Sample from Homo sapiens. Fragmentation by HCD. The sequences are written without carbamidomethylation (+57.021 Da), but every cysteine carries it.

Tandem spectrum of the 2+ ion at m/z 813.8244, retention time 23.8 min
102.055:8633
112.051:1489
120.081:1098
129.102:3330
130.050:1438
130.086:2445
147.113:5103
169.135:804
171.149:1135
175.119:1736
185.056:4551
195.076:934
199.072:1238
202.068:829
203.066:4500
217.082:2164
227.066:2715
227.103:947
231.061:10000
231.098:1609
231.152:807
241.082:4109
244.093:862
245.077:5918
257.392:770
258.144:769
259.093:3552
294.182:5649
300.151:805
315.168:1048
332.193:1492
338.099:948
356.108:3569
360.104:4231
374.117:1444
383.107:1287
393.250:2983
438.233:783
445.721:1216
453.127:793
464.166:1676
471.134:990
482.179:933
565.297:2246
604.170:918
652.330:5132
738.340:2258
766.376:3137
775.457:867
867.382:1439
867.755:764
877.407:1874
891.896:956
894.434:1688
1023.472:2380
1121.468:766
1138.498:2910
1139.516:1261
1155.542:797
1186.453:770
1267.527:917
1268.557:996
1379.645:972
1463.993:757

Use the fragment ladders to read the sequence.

The precursor at m/z 813.8244 with charge 2+ has a neutral mass of 1625.634 Da.

y series, C-terminal end first, starting from the mass of water plus a proton (19.018):
y1 147.113: +128.095 = K
y2 294.182: +147.069 = F
y3 393.250: +99.068 = V
y5 565.297: +172.047 = possibly D + G
y6 652.330: +87.033 = S
y7 766.376: +114.046 = N
y8 894.434: +128.058 = Q
y9 1023.472: +129.038 = E
y10 1138.498: +115.026 = D
Final y -> MH+: 488.14 = a gap, not read here

b ladder (N-terminus first), start = proton (1.007):
b2 231.061: +230.054 = perhaps D + D
b3 360.104: +129.043 = E
b5 604.170: +244.066 = possibly D + E

Across the two ladders, b 360.104 to the complement of y 1138.498: 129.05 = E

Putting the steps together: {230.054}EEDEQNS{172.047}VFK. This is not a full sequence.

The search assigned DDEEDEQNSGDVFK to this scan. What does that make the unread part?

230.054: DD, 230.054 by calculation
172.047: GD, 172.048 by calculation
Peptide mass: 1625.633 Da (calculated).

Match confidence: confident, 99%
Fragment matches:
147.113,y1 +K
294.182,y2 +F
393.250,y3 +V
565.297,y5 +GD
652.330,y6 +S
766.376,y7 +N
894.434,y8 +Q
1023.472,y9 +E
1138.498,y10 +D
231.061,b2 +DD
360.104,b3 +E
604.170,b5 +ED
129.102,y1-H2O
130.086,y1-NH3
877.407,y8-NH3
1121.468,y10-NH3
471.134,b4-H2O
203.066,a2
217.082,internal-DE-CO
227.066,internal-DE-H2O
231.098,internal-EE-CO
241.082,internal-EE-H2O
245.077,internal-DE
259.093,internal-EE
356.108,internal-DEE-H2O
374.117,internal-DEE
102.055,imm E
120.081,imm F